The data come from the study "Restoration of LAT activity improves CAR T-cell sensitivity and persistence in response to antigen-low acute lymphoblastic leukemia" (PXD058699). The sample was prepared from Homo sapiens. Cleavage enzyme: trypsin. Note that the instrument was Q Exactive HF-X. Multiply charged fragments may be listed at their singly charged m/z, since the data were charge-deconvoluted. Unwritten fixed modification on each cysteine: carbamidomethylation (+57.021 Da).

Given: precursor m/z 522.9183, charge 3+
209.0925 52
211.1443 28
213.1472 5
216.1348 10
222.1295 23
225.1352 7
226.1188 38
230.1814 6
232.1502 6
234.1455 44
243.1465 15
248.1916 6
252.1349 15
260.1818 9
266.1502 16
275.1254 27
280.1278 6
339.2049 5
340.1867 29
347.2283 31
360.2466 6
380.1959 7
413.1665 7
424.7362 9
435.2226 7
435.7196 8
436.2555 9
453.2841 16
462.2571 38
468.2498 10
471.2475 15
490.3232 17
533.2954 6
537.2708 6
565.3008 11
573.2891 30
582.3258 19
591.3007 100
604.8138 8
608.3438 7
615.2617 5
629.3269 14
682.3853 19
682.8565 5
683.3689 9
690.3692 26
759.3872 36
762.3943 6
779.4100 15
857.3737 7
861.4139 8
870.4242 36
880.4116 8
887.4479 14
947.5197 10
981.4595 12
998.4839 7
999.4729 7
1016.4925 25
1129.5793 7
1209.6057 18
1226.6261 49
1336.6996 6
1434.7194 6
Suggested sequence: NKPLEQS[Phospho]VEDLSK
How sure: 0.99
Other possibilities: n/a
Molecular formula: C63H108N17O27P | Theoretical neutral mass: 1565.7338 Da | Precursor mass error: -0.5 ppm | Share of listed intensity explained: 58% | Bond coverage: 9 of 12 | From protein: Formin-like protein 1 (FMNL1, O95466) | Position in protein: 178-190 | Species: Homo sapiens
Interpreted peaks:
| m/z | ion |
|---|---|
| 211.1443 | int(PL) |
| 216.1348 | y2-H2O |
| 225.1352 | b2-H2O |
| 226.1188 | b2-NH3 |
| 234.1455 | y2 |
| 243.1465 | b2 |
| 340.1867 | int(PLE) |
| 347.2283 | y3 |
| 380.1959 | y7-H3PO4 2+ |
| 436.2555 | b4-NH3 |
| 453.2841 | b4 |
| 462.2571 | y4 |
| 468.2498 | int(PLEQ) |
| 565.3008 | b5-NH3 |
| 573.2891 | y5-H2O |
| 582.3258 | b5 |
| 591.3007 | y5 |
| 690.3692 | y6 |
| 759.3872 | y7-H3PO4 |
| 779.4100 | b7-H3PO4 |
| 857.3737 | y7 |
| 887.4479 | y8-H3PO4 |
| 1016.4925 | y9-H3PO4 |
| 1129.5793 | y10-H3PO4 |
| 1226.6261 | y11-H3PO4 |